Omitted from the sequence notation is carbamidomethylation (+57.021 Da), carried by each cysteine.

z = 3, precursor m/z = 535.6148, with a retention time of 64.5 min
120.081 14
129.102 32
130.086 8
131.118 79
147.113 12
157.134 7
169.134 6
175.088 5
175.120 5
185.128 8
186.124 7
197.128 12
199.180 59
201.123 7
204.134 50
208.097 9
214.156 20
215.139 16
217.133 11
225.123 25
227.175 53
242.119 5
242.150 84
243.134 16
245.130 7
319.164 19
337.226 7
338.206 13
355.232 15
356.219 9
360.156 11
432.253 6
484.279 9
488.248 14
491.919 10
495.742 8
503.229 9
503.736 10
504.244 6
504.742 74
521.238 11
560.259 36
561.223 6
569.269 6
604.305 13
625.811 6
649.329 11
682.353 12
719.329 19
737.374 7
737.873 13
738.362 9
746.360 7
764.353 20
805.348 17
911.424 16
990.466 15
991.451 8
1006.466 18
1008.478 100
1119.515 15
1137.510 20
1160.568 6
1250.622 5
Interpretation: LQLLEPFDKW[Oxidation]DGK (90%)
Monoisotopic mass: 1603.8246 Da; Cleavages seen: 11 of 12; Precursor neutral mass: 1603.823 Da
Assignments:
120.081 14 F immonium
129.102 32 y(1)-H2O
130.086 8 y(1)-NH3
131.118 79 ?
147.113 12 y(1)
157.134 7 ?
169.134 6 ?
175.088 5 ?
175.120 5 ?
185.128 8 ?
186.124 7 y(2)-H2O
197.128 12 ?
199.180 59 internal LL-CO
201.123 7 ?
204.134 50 y(2)
208.097 9 ?
214.156 20 a(2)
215.139 16 internal LE-CO
217.133 11 internal PF-CO
225.123 25 b(2)-NH3
227.175 53 internal LL
242.119 5 ?
242.150 84 b(2)
243.134 16 internal LE
245.130 7 internal PF
319.164 19 y(3)
337.226 7 b(3)-H2O
338.206 13 b(3)-NH3
355.232 15 b(3)
356.219 9 internal LLE
360.156 11 internal PFD
432.253 6 ?
484.279 9 internal QLLE
488.248 14 internal PFDK
491.919 10 ?
495.742 8 y(8)-H2O^2
503.229 9 y(4)-H2O
503.736 10 ?
504.244 6 ?
504.742 74 y(8)^2
521.238 11 y(4)
560.259 36 y(9)-H2O^2
561.223 6 ?
569.269 6 y(9)^2
604.305 13 ?
625.811 6 y(10)^2
649.329 11 y(5)
682.353 12 y(11)^2
719.329 19 ?
737.374 7 y(12)-H2O^2
737.873 13 y(12)-NH3^2
738.362 9 ?
746.360 7 y(6)-H2O
764.353 20 y(6)
805.348 17 internal PFDKW[Oxidation]D
911.424 16 y(7)
990.466 15 y(8)-H2O
991.451 8 y(8)-NH3
1006.466 18 ?
1008.478 100 y(8)
1119.515 15 y(9)-H2O
1137.510 20 y(9)
1160.568 6 ?
1250.622 5 y(10)

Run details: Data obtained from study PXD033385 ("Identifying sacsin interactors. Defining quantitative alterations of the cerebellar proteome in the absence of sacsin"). Species in the dataset: Homo sapiens and Mus musculus. The sample: strain: C57BL/6; material: cerebellum; genotype: wild type; extract: whole tissue lysate (8 M urea); method: Orbitrap Exploris 480. Digestion was done with trypsin. Fragmentation type: HCD.